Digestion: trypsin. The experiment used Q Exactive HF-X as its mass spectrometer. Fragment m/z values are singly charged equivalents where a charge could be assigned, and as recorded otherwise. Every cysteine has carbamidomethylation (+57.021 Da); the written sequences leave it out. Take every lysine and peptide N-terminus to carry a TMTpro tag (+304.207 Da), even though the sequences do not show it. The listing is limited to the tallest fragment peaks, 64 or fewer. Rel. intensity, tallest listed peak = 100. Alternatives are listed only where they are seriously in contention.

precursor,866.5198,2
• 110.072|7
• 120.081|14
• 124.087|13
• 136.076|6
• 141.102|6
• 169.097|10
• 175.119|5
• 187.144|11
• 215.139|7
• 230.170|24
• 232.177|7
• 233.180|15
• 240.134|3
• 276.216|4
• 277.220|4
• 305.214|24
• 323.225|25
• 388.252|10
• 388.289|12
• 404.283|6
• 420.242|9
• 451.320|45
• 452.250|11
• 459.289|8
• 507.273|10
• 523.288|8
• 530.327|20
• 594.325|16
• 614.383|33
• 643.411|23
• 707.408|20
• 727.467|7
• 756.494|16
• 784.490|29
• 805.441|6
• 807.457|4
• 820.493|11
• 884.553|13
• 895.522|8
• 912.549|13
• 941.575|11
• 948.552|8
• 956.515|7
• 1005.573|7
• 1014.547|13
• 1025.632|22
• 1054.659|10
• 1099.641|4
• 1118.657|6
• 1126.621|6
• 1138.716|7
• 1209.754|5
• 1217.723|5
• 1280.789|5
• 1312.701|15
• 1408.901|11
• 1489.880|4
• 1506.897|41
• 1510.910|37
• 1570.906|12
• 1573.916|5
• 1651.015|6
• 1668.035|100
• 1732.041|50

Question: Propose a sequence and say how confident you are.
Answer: M(ox)AAILQGIYK
Confidence: secure

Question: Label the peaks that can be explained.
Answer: [(136.076, "imm Y"), (305.214, "tag ion"), (451.320, "y1"), (452.250, "b1"), (459.289, "b2-CH4SO"), (523.288, "b2"), (530.327, "b3-CH4SO"), (594.325, "b3"), (614.383, "y2"), (643.411, "b4-CH4SO"), (707.408, "b4"), (727.467, "y3"), (756.494, "b5-CH4SO"), (784.490, "y4"), (820.493, "b5"), (884.553, "b6-CH4SO"), (895.522, "y5-NH3"), (912.549, "y5"), (941.575, "b7-CH4SO"), (948.552, "b6"), (1005.573, "b7"), (1025.632, "y6"), (1054.659, "b8-CH4SO"), (1118.657, "b8"), (1138.716, "y7"), (1209.754, "y8"), (1217.723, "b9-CH4SO"), (1280.789, "y9"), (1732.041, "precursor")]

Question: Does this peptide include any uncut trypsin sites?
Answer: None present.

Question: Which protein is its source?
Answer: Acyl-CoA dehydrogenase family member 10 (ACAD10, A0A9F3W271), residues 582 to 591.